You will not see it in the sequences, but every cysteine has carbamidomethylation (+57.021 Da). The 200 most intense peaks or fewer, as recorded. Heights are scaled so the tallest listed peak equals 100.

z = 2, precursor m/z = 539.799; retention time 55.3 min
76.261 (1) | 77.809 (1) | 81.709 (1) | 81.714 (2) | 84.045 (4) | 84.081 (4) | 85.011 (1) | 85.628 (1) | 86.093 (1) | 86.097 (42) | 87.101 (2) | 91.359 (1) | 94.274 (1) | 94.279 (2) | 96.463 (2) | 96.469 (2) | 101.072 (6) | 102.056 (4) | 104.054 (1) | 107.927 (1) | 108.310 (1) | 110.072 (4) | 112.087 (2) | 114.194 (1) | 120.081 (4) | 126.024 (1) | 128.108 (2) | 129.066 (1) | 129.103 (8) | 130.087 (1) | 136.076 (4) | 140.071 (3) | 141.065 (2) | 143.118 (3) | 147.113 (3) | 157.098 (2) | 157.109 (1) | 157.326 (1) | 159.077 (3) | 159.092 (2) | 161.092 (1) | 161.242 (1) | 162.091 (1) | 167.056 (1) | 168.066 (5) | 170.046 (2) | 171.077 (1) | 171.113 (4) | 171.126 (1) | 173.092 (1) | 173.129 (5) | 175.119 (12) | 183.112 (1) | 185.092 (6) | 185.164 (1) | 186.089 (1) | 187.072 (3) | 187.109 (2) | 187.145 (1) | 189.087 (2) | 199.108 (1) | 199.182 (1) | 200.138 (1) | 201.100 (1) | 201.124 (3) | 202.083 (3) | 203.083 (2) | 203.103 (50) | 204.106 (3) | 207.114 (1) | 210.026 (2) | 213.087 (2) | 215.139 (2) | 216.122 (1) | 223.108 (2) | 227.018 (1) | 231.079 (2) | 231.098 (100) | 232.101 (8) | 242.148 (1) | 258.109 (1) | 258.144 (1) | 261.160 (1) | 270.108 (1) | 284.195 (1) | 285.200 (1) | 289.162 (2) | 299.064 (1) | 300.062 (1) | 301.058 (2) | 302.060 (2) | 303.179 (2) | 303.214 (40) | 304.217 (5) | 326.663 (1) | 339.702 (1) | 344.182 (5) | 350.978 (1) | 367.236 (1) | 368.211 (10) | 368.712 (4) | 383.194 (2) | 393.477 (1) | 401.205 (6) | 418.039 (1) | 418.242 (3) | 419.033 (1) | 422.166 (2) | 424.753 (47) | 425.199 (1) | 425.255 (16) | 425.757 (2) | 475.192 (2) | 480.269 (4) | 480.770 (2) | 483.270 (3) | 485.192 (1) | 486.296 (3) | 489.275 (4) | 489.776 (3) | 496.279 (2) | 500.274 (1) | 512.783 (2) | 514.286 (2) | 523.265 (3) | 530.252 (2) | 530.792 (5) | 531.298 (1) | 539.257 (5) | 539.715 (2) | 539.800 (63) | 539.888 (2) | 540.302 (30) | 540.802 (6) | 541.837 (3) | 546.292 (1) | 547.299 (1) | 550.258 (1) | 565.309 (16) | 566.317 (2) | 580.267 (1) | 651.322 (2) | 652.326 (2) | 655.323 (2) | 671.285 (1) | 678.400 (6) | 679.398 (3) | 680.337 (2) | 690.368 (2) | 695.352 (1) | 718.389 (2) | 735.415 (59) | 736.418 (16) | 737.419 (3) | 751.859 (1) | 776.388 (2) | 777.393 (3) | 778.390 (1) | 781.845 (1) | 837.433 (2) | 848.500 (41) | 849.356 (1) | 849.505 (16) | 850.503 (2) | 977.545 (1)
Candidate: TEIGLFDKR
Assignment confidence: very strong, 99%
Other possibilities: none
Mods: none; Elemental formula: C48H79N13O15; Explained intensity: 78%; Bond coverage: 8 of 8; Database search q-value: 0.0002; Observed mass: 1077.583 Da; Order not shown by the fragments: none
Labelled peaks: 84.045 -> Imm-E-H2O; 84.081 -> Imm-K-NH3; 86.097 -> Imm-L/I; 87.101 -> Imm-L/I M+1; 102.056 -> Imm-E; 112.087 -> Imm-R-NH3; 120.081 -> Imm-F; 143.118 -> internal-IG-CO; 157.109 -> y1-H2O; 171.113 -> internal-IG; 175.119 -> y1; 203.103 -> a2; 204.106 -> a2 M+1; 213.087 -> b2-H2O; 231.098 -> b2; 232.101 -> b2 M+1; 261.160 -> internal-LF; 284.195 -> internal-IGL; 303.214 -> y2; 304.217 -> y2 M+1; 339.702 -> y5++; 344.182 -> b3; 368.211 -> y6++; 368.712 -> y6++ M+1; 383.194 -> b4-H2O; 401.205 -> b4; 418.242 -> y3; 424.753 -> y7++; 425.255 -> y7++ M+1; 425.757 -> y7++ M+2; 480.269 -> y8-H2O++; 480.770 -> y8-H2O++ M+1; 486.296 -> a5; 489.275 -> y8++; 489.776 -> y8++ M+1; 496.279 -> b5-H2O; 514.286 -> b5; 530.792 -> prec-H2O++; 531.298 -> prec-H2O++ M+1; 539.800 -> prec++; 540.302 -> prec++ M+1; 540.802 -> prec++ M+2; 547.299 -> y4-H2O; 565.309 -> y4; 566.317 -> y4 M+1; 678.400 -> y5; 679.398 -> y5 M+1; 718.389 -> y6-NH3; 735.415 -> y6; 736.418 -> y6 M+1; 737.419 -> y6 M+2; 776.388 -> b7; 848.500 -> y7; 849.505 -> y7 M+1; 850.503 -> y7 M+2; 977.545 -> y8

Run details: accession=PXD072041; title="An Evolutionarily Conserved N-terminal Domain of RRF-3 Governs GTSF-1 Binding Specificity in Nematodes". The study's record names Caenorhabditis briggsae and Pristionchus pacificus. Experimental condition: material: whole animals (gravid adults); genotype: wild type; treatment: IgG control (rabbit IgG); time: adult; extract: immunoprecipitation. enzyme=trypsin. The peptide ions were fragmented by HCD; the mass spectrometer was Q Exactive Plus.